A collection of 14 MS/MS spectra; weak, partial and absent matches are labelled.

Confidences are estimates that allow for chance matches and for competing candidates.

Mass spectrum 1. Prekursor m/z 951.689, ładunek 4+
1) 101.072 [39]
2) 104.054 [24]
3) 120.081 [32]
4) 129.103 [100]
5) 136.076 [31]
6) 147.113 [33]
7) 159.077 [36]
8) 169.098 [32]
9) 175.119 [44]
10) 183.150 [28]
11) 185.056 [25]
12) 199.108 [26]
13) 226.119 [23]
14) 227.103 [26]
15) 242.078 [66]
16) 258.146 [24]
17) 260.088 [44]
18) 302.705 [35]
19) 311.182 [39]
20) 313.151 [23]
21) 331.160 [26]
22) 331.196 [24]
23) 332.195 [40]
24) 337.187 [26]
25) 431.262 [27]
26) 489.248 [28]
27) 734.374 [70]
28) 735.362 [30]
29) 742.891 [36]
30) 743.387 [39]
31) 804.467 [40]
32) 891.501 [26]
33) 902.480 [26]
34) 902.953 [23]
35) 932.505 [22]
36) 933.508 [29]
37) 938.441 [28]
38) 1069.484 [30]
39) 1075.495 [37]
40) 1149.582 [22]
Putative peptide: SAVPPPM(ox)TAAQQMPPPQS(ph)PEMASGAVEESPLYVNAK
Match probability: 30%
Also possible: SAVPPPMT(ph)AAQQM(ox)PPPQSPEMASGAVEESPLYVNAK (10%); SAVPPPMT(ph)AAQQMPPPQSPEM(ox)ASGAVEESPLYVNAK (5%); SAVPPPM(ox)T(ph)AAQQMPPPQSPEMASGAVEESPLYVNAK (5%)
Same sequence; the site is what is uncertain.
Assigned peaks, assuming the first: 101.072 -> imm Q, 104.054 -> imm M, 129.103 -> y1-18, 136.076 -> imm Y, 147.113 -> y1, 159.077 -> b2, 258.146 -> b3, 332.195 -> y3, 337.187 -> b4-18, 431.262 -> y4, 804.467 -> y7, 891.501 -> y8, 1149.582 -> y10

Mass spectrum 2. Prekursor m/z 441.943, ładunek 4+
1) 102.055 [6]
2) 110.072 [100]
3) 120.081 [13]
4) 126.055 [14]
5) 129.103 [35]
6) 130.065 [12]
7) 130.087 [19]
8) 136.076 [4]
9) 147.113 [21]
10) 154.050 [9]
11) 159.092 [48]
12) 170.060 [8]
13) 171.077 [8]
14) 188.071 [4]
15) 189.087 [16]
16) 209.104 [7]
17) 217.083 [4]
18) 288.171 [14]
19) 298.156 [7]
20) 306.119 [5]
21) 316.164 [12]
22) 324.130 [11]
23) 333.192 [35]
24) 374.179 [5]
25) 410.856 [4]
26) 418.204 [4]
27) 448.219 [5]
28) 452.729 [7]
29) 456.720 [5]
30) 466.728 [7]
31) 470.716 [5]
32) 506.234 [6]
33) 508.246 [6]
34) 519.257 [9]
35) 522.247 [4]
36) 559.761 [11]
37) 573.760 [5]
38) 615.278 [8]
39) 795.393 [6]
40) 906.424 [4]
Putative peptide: SES(ph)HDRVFAHADWK
Match probability: 85%
Also possible: S(ph)ESHDRVFAHADWK (10%)
Same sequence; the site is what is uncertain.
Assigned peaks, assuming the first: 102.055 -> imm E, 110.072 -> imm H, 120.081 -> imm F, 129.103 -> y1-18, 130.087 -> y1-17, 147.113 -> y1, 159.092 -> imm W, 189.087 -> a2, 209.104 -> AH internal, 217.083 -> b2, 316.164 -> y2-17, 324.130 -> HAD internal, 333.192 -> y2, 448.219 -> y3, 470.716 -> b8-98^2, 506.234 -> b9-98^2, 519.257 -> y4

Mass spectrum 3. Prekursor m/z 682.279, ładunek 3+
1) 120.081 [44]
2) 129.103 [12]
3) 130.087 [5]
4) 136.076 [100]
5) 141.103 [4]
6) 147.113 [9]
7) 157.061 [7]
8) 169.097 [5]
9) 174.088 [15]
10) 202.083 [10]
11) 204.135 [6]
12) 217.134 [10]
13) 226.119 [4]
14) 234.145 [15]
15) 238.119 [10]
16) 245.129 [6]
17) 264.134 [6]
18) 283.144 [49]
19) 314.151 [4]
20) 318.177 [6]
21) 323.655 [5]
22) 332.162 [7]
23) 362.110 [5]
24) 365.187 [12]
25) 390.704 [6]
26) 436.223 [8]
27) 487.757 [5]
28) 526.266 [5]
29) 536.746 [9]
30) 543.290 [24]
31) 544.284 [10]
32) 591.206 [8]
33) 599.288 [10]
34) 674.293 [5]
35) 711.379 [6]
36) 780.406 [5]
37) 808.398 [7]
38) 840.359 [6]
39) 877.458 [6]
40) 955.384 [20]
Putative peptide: NSPFSMAS(ph)APPS(ph)PAPQNGK
Match probability: 50%
Also possible: NSPFS(ph)MASAPPS(ph)PAPQNGK (35%); NS(ph)PFSMASAPPS(ph)PAPQNGK (15%)
Same sequence; the site is what is uncertain.
Assigned peaks, assuming the first: 120.081 -> imm F, 129.103 -> y1-18, 130.087 -> y1-17, 147.113 -> y1, 174.088 -> a2, 202.083 -> b2, 204.135 -> y2, 314.151 -> SPF-18 internal, 318.177 -> y3, 332.162 -> SPF internal, 362.110 -> PPS(ph) internal, 390.704 -> y8-98^2, 487.757 -> y10-98^2, 526.266 -> y5-17, 536.746 -> y10^2, 543.290 -> y5, 711.379 -> y7, 780.406 -> y8-98, 877.458 -> y9-98

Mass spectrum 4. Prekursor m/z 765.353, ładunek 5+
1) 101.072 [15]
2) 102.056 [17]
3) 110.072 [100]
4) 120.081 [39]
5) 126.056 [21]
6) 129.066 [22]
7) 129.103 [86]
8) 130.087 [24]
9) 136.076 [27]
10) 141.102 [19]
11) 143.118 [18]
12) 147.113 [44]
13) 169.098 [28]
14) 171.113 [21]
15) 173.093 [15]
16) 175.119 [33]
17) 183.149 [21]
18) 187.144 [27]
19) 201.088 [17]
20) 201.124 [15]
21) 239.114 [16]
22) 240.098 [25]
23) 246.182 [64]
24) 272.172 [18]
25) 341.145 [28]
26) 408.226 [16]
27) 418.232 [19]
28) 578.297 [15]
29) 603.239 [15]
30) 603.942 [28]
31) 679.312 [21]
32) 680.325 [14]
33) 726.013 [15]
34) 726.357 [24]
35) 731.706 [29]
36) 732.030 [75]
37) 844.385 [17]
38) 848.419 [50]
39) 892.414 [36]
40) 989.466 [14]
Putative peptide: QQTIAAAEYQRPHS(ph)PSPPPPDTETTGHPAFDGDVK
Match probability: 30%
Also possible: QQTIAAAEYQRPHSPS(ph)PPPPDTETTGHPAFDGDVK (25%)
Same sequence; the site is what is uncertain.
Assigned peaks, assuming the first: 101.072 -> a1, 102.056 -> imm E, 110.072 -> imm H, 120.081 -> imm F, 129.103 -> y1-18, 130.087 -> y1-17, 136.076 -> imm Y, 141.102 -> PA-28 internal, 147.113 -> y1, 169.098 -> PA internal, 173.093 -> AE-28 internal, 201.088 -> AE internal, 239.114 -> b2-18, 240.098 -> b2-17, 246.182 -> y2, 341.145 -> b3-17, 418.232 -> y4, 603.239 -> PAFDGD internal, 680.325 -> y6, 848.419 -> y8, 892.414 -> y17^2, 989.466 -> y19^2

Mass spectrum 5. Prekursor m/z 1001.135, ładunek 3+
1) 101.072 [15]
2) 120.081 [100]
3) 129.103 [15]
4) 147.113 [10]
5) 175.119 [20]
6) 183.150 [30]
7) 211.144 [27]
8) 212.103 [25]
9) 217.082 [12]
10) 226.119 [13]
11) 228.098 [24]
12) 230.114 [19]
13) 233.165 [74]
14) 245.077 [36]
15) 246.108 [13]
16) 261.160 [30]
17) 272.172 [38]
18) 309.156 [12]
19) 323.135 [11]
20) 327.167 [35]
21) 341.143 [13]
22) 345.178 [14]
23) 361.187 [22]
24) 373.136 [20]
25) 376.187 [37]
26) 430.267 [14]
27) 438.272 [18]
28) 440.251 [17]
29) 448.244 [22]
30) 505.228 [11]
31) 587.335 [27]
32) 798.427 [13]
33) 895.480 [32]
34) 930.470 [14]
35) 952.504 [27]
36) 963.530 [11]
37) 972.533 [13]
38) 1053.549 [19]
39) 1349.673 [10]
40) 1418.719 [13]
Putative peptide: TGSVLPPPS(ph)PSASNLPS(ph)AGATGPPNPFAPR
Match probability: 55%
Also possible: TGSVLPPPSPS(ph)ASNLPS(ph)AGATGPPNPFAPR (15%); TGSVLPPPSPSAS(ph)NLPS(ph)AGATGPPNPFAPR (15%)
Same sequence; the site is what is uncertain.
Assigned peaks, assuming the first: 120.081 -> imm F, 175.119 -> y1, 183.150 -> LP-28 internal, 211.144 -> LP internal, 212.103 -> PN internal, 228.098 -> b3-18, 230.114 -> GAT internal, 246.108 -> b3, 272.172 -> y2, 309.156 -> PPN internal, 327.167 -> b4-18, 345.178 -> b4, 440.251 -> b5-18, 448.244 -> y8^2, 587.335 -> y5, 798.427 -> y7, 895.480 -> y8, 952.504 -> y9, 1053.549 -> y10, 1418.719 -> y15-98

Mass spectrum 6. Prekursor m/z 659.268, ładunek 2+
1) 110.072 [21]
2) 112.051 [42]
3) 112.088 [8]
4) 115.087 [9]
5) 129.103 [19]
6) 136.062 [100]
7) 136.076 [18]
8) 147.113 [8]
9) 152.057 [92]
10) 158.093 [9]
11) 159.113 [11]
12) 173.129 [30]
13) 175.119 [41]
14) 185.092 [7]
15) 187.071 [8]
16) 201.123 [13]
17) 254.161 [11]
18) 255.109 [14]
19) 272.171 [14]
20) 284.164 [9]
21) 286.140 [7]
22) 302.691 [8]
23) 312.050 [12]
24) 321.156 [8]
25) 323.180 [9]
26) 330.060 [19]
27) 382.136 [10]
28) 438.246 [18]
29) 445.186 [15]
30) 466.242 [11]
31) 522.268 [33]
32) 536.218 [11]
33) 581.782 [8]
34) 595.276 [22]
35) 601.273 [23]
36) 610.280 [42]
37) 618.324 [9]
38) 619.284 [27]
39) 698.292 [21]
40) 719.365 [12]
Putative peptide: (ac)-MDRPSS(ph)PSYR
Match probability: 55%
Also possible: (ac)-MDRPS(ph)SPSYR (35%)
Same sequence; the site is what is uncertain.
Assigned peaks, assuming the first: 112.088 -> imm R-17, 136.076 -> imm Y, 158.093 -> y1-17, 175.119 -> y1, 321.156 -> y2-17, 445.186 -> b3, 466.242 -> y8-98^2, 522.268 -> y4, 610.280 -> prec-98^2, 698.292 -> b6-98

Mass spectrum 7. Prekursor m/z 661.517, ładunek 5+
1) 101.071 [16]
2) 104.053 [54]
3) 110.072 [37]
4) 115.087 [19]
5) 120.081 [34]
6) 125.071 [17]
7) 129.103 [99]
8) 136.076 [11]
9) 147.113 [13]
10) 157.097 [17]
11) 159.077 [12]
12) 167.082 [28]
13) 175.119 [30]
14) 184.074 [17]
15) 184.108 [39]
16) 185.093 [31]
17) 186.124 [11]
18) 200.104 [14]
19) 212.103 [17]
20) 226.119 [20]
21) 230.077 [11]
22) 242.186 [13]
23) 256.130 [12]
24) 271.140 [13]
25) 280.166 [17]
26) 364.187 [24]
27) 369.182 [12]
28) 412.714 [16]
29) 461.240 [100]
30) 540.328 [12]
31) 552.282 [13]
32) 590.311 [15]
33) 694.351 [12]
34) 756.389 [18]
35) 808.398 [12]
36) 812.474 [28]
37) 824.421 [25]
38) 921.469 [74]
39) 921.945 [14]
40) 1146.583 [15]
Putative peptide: NPPSAAQAAMPSLKPYHTQS(ph)PQPPHMNVAR
Match probability: 65%
Also possible: NPPSAAQAAMPS(ph)LKPYHTQSPQPPHMNVAR (10%); NPPSAAQAAMPSLKPY(ph)HTQSPQPPHMNVAR (5%); NPPSAAQAAMPSLKPYHT(ph)QSPQPPHMNVAR (5%)
Same sequence; the site is what is uncertain.
Assigned peaks, assuming the first: 101.071 -> imm Q, 104.053 -> imm M, 110.072 -> imm H, 136.076 -> imm Y, 157.097 -> PS-28 internal, 159.077 -> SA internal, 167.082 -> PS-18 internal, 175.119 -> y1, 184.108 -> a2, 185.093 -> PS internal, 200.104 -> AQ internal, 212.103 -> b2, 226.119 -> PQ internal, 242.186 -> LK internal, 256.130 -> PSA internal, 271.140 -> AAQ internal, 364.187 -> y6^2, 412.714 -> y7^2, 461.240 -> y8^2, 552.282 -> PPSAAQ internal, 590.311 -> y5, 808.398 -> b9, 824.421 -> y7, 921.469 -> y8, 1146.583 -> y10

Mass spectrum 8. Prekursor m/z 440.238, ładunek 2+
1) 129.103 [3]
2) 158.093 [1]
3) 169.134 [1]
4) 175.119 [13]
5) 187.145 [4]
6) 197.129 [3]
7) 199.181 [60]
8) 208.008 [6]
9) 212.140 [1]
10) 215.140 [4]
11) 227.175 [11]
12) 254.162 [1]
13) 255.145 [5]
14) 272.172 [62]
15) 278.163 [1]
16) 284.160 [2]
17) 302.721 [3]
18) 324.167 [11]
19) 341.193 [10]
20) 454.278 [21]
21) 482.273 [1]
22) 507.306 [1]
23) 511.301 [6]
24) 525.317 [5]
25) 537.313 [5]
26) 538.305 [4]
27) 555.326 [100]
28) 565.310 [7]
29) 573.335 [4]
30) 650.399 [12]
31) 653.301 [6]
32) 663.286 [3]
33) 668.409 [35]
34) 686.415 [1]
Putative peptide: ILTLS(ph)PR
Match probability: 98%
Assigned peaks: 158.093 -> y1-17, 175.119 -> y1, 187.145 -> LT-28 internal, 197.129 -> LT-18 internal, 199.181 -> a2, 215.140 -> LT internal, 227.175 -> b2, 254.162 -> y2-18, 255.145 -> y2-17, 272.172 -> y2, 278.163 -> y5-98^2, 341.193 -> y3-98, 454.278 -> y4-98, 555.326 -> y5-98, 653.301 -> y5, 668.409 -> y6-98

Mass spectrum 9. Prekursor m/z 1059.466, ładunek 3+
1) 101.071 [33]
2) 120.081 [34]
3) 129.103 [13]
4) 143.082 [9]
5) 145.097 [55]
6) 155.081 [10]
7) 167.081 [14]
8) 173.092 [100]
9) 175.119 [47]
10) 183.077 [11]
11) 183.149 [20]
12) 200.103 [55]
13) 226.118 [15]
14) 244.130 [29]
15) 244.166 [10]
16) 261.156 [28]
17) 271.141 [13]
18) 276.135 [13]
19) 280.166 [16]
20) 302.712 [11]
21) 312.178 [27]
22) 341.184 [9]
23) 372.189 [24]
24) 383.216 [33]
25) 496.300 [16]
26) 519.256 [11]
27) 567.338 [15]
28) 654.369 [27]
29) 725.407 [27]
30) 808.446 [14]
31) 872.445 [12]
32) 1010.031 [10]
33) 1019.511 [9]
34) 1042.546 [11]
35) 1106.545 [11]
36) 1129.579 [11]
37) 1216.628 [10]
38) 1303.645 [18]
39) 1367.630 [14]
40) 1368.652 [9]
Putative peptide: TAAQFSVS(ph)PSTFQS(ph)PISSSSFM(ox)ASALAHR
Match probability: 50%
Also possible: TAAQFS(ph)VSPSTFQS(ph)PISSSSFM(ox)ASALAHR (10%); TAAQFSVSPS(ph)TFQS(ph)PISSSSFM(ox)ASALAHR (5%); TAAQFSVS(ph)PS(ph)TFQSPISSSSFM(ox)ASALAHR (5%)
Same sequence; the site is what is uncertain.
Assigned peaks, assuming the first: 101.071 -> imm Q, 120.081 -> imm F, 143.082 -> AA internal, 145.097 -> a2, 155.081 -> b2-18, 173.092 -> b2, 175.119 -> y1, 200.103 -> AQ internal, 226.118 -> b3-18, 244.130 -> b3, 271.141 -> AAQ internal, 276.135 -> QF internal, 312.178 -> y2, 372.189 -> b4, 383.216 -> y3, 496.300 -> y4, 519.256 -> b5, 567.338 -> y5, 654.369 -> y6, 725.407 -> y7, 808.446 -> y8-64, 872.445 -> y8, 1019.511 -> y9, 1042.546 -> y10-64, 1106.545 -> y10, 1129.579 -> y11-64, 1303.645 -> y13-64, 1367.630 -> y13

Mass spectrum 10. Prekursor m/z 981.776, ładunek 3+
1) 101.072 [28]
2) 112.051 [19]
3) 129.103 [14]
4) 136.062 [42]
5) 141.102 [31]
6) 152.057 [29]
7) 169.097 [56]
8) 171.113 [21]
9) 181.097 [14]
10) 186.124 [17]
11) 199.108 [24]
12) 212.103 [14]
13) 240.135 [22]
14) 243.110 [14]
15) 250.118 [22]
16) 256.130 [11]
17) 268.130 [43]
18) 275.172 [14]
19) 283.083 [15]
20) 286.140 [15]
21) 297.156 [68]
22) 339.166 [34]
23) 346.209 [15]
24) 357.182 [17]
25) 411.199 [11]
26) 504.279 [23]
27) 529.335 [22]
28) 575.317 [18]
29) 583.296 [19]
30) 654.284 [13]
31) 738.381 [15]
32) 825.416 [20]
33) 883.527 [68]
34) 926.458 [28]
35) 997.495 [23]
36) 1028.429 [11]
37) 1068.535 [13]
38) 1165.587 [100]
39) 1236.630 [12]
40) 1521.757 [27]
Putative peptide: TSSAS(ph)QQNQNPAQPTSAPAATSYASAAGAK
Match probability: 30%
Also possible: TSS(ph)ASQQNQNPAQPTSAPAATSYASAAGAK (25%); TS(ph)SASQQNQNPAQPTSAPAATSYASAAGAK (20%); T(ph)SSASQQNQNPAQPTSAPAATSYASAAGAK (10%)
Same sequence; the site is what is uncertain.
Assigned peaks, assuming the first: 101.072 -> imm Q, 129.103 -> y1-18, 240.135 -> APA internal, 256.130 -> SAP internal, 268.130 -> PTS-18 internal, 275.172 -> y3, 286.140 -> PTS internal, 297.156 -> PAQ internal, 346.209 -> y4, 411.199 -> QNPA internal, 504.279 -> y6, 575.317 -> y7, 583.296 -> y13^2, 738.381 -> y8, 825.416 -> y9, 926.458 -> y10, 997.495 -> y11, 1068.535 -> y12, 1165.587 -> y13, 1236.630 -> y14, 1521.757 -> y17

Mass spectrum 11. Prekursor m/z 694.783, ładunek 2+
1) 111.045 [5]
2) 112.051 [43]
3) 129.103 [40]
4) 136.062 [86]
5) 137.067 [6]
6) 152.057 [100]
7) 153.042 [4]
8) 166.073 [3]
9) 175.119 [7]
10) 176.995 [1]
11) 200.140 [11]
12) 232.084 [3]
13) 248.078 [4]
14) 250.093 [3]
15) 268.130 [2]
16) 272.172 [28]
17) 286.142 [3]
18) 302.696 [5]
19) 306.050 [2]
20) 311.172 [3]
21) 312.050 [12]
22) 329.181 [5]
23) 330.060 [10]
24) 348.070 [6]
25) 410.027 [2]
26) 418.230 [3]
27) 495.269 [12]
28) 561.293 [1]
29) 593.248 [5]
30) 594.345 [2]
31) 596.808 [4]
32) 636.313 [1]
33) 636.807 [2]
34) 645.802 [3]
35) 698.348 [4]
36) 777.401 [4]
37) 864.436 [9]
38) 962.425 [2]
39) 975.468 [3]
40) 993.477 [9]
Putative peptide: AKES(ph)GGSVPGS(ph)PR
Match probability: 80%
Also possible: AKESGGS(ph)VPGS(ph)PR (15%)
Same sequence; the site is what is uncertain.
Assigned peaks, assuming the first: 175.119 -> y1, 200.140 -> b2, 272.172 -> y2, 311.172 -> b3-18, 329.181 -> b3, 495.269 -> y5-98, 593.248 -> y5, 594.345 -> y6-98, 645.802 -> prec-98^2, 698.348 -> b8-98

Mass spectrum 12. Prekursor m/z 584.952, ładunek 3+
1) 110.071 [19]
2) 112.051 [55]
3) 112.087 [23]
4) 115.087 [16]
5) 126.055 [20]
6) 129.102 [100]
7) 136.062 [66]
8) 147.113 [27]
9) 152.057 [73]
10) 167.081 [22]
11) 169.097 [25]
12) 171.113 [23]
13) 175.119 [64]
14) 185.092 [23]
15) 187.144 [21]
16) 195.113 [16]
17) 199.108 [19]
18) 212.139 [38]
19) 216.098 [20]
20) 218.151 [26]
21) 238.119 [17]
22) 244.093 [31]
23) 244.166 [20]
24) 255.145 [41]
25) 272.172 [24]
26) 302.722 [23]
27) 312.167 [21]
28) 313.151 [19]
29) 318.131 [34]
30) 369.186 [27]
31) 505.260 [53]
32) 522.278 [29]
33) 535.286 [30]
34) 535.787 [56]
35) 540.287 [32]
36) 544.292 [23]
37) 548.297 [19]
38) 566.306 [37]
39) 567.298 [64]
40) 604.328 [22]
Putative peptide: LKTS(ph)PAPTSDAVSAEAK
Match probability: 35%
Also possible: LKTSPAPTS(ph)DAVSAEAK (30%); LKTSPAPT(ph)SDAVSAEAK (20%); LKT(ph)SPAPTSDAVSAEAK (5%)
Same sequence; the site is what is uncertain.
Assigned peaks, assuming the first: 129.102 -> y1-18, 147.113 -> y1, 218.151 -> y2, 505.260 -> y5, 604.328 -> y6

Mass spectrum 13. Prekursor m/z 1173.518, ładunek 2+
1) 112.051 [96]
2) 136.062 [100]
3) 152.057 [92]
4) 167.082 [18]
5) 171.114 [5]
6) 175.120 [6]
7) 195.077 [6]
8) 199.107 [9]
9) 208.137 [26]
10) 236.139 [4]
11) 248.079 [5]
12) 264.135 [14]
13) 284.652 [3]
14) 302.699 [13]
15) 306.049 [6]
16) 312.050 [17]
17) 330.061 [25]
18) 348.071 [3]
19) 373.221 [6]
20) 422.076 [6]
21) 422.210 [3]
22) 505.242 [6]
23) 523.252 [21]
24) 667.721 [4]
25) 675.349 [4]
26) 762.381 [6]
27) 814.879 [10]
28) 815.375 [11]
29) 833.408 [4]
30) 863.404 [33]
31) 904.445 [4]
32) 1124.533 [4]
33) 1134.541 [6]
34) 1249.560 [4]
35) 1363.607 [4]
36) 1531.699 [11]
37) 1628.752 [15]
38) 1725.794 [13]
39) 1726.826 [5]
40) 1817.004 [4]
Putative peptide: TPTGPS(ph)PPPANDETAASSTNPTR
Match probability: 75%
Also possible: TPT(ph)GPSPPPANDETAASSTNPTR (15%); T(ph)PTGPSPPPANDETAASSTNPTR (5%)
Same sequence; the site is what is uncertain.
Assigned peaks, assuming the first: 171.114 -> a2, 175.120 -> y1, 199.107 -> b2, 373.221 -> y3, 523.252 -> b6-98, 675.349 -> y6, 762.381 -> y7, 814.879 -> y16^2, 815.375 -> y16^2+i, 833.408 -> y8, 863.404 -> y17^2, 904.445 -> y9, 1124.533 -> prec-98^2, 1134.541 -> y11, 1249.560 -> y12, 1363.607 -> y13, 1531.699 -> y15, 1628.752 -> y16, 1725.794 -> y17

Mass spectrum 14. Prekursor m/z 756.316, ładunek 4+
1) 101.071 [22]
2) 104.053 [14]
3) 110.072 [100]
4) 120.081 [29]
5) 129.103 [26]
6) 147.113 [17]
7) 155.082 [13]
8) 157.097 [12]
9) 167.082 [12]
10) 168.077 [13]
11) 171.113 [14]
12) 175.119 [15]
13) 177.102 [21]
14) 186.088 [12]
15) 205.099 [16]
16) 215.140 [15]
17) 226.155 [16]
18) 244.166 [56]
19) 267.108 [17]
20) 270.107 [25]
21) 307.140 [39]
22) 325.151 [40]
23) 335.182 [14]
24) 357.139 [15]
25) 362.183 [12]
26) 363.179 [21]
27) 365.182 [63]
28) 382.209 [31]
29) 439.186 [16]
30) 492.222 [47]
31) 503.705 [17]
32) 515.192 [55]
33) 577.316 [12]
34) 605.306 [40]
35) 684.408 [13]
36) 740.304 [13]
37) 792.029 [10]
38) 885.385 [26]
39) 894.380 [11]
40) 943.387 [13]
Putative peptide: QGTMDPGAHELPGSDTEDHYSDAISS(ph)PK
Match probability: 45%
Also possible: QGTMDPGAHELPGSDTEDHYSDAIS(ph)SPK (5%)
Same sequence; the site is what is uncertain.
Assigned peaks, assuming the first: 101.071 -> a1, 104.053 -> imm M, 110.072 -> imm H, 129.103 -> y1-18, 147.113 -> y1, 155.082 -> PG internal, 157.097 -> y3-98^2, 168.077 -> b2-18, 186.088 -> b2, 226.155 -> y2-18, 244.166 -> y2, 267.108 -> HE internal, 270.107 -> b3-17, 357.139 -> PGSD internal, 363.179 -> PGAH internal, 439.186 -> b9-18^2, 492.222 -> PGAHE internal, 503.705 -> b10-18^2, 515.192 -> b5-18, 605.306 -> PGAHEL internal, 740.304 -> b8-18, 894.380 -> y17-98^2, 943.387 -> y17^2

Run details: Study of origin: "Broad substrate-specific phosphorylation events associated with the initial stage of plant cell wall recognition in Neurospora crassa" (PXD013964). Organism(s): Neurospora crassa. The peptides result from digestion with trypsin. The mass spectrometer used for acquisition was Q Exactive.